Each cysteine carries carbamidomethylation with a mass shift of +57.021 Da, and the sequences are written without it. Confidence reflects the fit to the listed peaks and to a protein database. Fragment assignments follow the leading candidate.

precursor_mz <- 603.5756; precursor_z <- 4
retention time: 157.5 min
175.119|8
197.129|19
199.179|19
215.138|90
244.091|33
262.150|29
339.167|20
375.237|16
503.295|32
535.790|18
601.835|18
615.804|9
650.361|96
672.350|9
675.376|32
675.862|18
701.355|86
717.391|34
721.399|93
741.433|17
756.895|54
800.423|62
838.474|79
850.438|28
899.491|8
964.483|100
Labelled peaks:
  175.119 y1
  244.091 int. GAD
  601.835 y12(2+)
  701.355 b7
  756.895 y14(2+)
  800.423 b8
  838.474 y8
  899.491 b9
  964.483 b19(2+)
Proposed peptide: IRSTGADVVYFGGLHPEAGPLVR
Confidence: 90%
Modified residues: none
Molecular formula: C109H171N31O31
Calculated monoisotopic mass: 2410.2757 Da
Intensity explained: 44%
Organism: Pseudomonas putida
Measured neutral mass: 2410.273 Da

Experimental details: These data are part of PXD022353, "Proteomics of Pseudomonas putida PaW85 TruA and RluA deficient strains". The material is from Pseudomonas putida KT2440. Conditions of this sample: strain: PaW85 (KT2440 isogenic); material: whole cells; genotype: rluA deletion; medium: M9 glucose + casamino acids; time: mid-log phase. Digestion was done with trypsin. Which instrument? LTQ Orbitrap XL.